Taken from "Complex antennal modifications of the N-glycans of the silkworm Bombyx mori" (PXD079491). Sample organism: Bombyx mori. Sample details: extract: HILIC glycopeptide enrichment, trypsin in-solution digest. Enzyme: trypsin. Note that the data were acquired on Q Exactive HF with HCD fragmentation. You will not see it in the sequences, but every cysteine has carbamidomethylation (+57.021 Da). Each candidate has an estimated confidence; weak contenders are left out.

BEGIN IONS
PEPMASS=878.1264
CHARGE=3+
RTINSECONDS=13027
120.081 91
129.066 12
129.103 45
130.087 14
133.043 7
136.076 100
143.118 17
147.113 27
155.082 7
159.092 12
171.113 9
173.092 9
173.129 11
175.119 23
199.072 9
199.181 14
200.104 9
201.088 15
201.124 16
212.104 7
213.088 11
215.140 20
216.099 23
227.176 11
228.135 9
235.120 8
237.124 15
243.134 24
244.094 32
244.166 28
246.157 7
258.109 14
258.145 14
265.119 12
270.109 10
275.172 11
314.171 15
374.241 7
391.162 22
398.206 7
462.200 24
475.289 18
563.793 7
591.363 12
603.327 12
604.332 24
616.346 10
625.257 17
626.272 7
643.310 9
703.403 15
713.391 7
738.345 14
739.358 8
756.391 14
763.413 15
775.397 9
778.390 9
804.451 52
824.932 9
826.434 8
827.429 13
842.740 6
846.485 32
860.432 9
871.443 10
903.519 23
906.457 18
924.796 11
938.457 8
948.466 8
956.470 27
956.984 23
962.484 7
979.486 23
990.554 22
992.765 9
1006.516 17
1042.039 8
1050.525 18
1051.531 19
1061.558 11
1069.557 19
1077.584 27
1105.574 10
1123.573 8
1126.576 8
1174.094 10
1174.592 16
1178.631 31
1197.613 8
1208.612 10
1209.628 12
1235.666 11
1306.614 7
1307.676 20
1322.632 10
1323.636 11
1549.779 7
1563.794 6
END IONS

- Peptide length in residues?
  Its length is 26 residues.

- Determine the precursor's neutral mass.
  M = (m/z − 1.00728) × 3 = 2631.357 Da.

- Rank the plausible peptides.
  IEATGGNLAEIGAQETSSVTVETVQK
Certainty: 99%

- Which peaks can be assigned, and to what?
  147.113 y1+
275.172 y2+
374.241 y3+
475.289 y4+
604.332 y5+
703.403 y6+
804.451 y7+
903.519 y8+
990.554 y9+
1077.584 y10+
1178.631 y11+
1307.676 y12+
1563.794 y15+
243.134 b2+
314.171 b3+
643.310 b7+
756.391 b8+
827.429 b9+
956.470 b10+
1069.557 b11+
1126.576 b12+
1197.613 b13+
129.103 y1-H2O+
130.087 y1-NH3+
258.145 y2-NH3+
739.358 b8-NH3+
938.457 b10-H2O+
215.140 a2+
216.099 int TGG

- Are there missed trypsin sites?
  None.

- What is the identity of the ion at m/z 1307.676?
  The peak at m/z 1307.676 is assigned to y12+, which represents the last 12 residues (ETSSVTVETVQK), charge 1+.

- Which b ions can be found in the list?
  b2, b3, b7, b8, b9, b10, b11, b12 and b13.